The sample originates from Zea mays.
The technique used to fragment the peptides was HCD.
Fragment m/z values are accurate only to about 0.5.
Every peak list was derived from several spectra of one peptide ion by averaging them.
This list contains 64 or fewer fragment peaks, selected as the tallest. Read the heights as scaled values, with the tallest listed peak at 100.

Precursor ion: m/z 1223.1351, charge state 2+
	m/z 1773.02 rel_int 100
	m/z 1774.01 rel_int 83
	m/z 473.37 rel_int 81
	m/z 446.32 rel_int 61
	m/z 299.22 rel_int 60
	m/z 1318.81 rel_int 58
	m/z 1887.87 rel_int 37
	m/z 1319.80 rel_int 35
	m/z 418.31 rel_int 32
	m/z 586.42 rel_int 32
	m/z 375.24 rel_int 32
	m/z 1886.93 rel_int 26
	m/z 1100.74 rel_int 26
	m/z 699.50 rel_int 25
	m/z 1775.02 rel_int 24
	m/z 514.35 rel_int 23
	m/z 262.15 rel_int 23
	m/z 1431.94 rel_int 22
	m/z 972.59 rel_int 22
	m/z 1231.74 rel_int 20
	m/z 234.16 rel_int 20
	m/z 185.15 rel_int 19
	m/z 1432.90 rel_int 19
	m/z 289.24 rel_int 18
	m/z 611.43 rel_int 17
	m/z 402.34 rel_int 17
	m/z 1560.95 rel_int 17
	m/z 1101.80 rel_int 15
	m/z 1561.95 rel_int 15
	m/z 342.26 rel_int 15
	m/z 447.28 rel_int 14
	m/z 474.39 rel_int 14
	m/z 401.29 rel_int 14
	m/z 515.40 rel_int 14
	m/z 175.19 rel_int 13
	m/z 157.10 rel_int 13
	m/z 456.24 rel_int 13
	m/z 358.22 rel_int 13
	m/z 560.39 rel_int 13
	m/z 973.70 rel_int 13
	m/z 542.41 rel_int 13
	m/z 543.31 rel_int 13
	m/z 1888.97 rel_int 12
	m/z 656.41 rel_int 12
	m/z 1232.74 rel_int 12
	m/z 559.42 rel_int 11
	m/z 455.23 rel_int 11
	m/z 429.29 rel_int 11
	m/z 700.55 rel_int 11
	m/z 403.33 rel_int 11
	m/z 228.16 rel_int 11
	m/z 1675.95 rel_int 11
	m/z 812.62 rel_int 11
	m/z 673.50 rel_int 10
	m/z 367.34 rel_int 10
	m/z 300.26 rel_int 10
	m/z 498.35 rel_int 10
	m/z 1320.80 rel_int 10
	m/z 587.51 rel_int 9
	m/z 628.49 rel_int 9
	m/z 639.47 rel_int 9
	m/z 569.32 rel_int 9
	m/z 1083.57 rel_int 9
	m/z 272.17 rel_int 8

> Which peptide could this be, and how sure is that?
ALNFINPDELSMQC[Carbamidomethyl]ILIALNR
Assignment confidence: almost certain, 99%

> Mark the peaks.
y1-H2O or a2 157.10, y1 175.19, b2 185.15, y2-NH3 272.17, y2 289.24, b3 299.22, y3 402.34, a4 418.31, b4-NH3 429.29, b4 446.32, b4 isotope 447.28, y4-NH3 456.24, y4 473.37, y4 isotope 474.39, b5-NH3 542.41, b5 559.42, y5-NH3 569.32, y5 586.42, y5 isotope 587.51, b6-NH3 656.41, b6 673.50, y6 699.50, y6 isotope 700.55, y7 812.62, y8 972.59, y8 isotope 973.70, y9-NH3 1083.57, y9 1100.74, y9 isotope 1101.80, y10 1231.74, y10 isotope 1232.74, y11 1318.81, y11 isotope 1319.80, y12 1431.94, y12 isotope 1432.90, y13 1560.95, y13 isotope 1561.95, y14 1675.95, y15 1773.02, y15 isotope 1774.01, y16 1886.93, y16 isotope 1887.87

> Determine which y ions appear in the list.
y1, y2, y3, y4, y5, y6, y7, y8, y9, y10, y11, y12, y13, y14, y15 and y16.